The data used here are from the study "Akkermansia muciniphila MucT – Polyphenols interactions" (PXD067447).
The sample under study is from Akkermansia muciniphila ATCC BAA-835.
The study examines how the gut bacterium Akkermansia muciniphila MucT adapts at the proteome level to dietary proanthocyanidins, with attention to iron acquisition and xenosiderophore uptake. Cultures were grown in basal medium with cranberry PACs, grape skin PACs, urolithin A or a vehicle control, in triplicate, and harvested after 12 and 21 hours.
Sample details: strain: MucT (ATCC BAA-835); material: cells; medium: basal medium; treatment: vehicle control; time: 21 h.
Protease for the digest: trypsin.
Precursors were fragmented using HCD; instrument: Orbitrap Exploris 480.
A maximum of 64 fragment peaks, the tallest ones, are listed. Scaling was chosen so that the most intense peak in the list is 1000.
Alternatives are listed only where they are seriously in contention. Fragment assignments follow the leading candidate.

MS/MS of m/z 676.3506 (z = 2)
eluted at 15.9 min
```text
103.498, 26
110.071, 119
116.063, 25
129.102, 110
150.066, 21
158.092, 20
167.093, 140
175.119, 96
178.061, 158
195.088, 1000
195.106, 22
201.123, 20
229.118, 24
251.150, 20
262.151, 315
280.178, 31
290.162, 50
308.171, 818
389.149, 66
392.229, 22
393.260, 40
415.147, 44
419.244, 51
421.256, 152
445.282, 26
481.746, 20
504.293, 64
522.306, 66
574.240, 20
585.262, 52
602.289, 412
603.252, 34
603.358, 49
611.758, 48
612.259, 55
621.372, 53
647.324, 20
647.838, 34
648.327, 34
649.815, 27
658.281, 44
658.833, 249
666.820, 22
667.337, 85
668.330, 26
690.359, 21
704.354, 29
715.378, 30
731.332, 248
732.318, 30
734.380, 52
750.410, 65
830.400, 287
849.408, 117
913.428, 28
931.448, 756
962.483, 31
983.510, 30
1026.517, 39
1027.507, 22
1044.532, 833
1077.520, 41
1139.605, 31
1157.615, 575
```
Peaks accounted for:
- Imm-H, 110.071
- y_1-NH3, 158.092
- a_2, 167.093
- y_1, 175.119
- b_2, 195.088
- internal-TV, 201.123
- internal-VE, 229.118
- internal-HL, 251.150
- y_2, 262.151
- a_3, 280.178
- b_3-H2O, 290.162
- b_3, 308.171
- a_4, 393.260
- b_4, 421.256
- b_5-H2O, 504.293
- b_5, 522.306
- y_5-NH3, 585.262
- y_5, 602.289
- b_6-H2O, 603.358
- b_6, 621.372
- y_11++, 647.838
- y_6, 731.332
- b_7, 750.410
- y_7, 830.400
- y_8, 931.448
- y_9-H2O, 1026.517
- y_9-NH3, 1027.507
- y_9, 1044.532
- y_10-H2O, 1139.605
- y_10, 1157.615
Top hit: GHLLTVEPQDSR (prob. 0.99)
Modifications: none; Chemical formula: C57H94N18O20; Monoisotopic mass: 1350.6892 Da; Precursor error: -1.9 ppm; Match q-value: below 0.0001; Protein match: Serine/threonine protein kinase (Amuc_0589, B2UPE9); Measured neutral mass: 1350.687 Da; Residues whose order the peaks leave open: P8-D10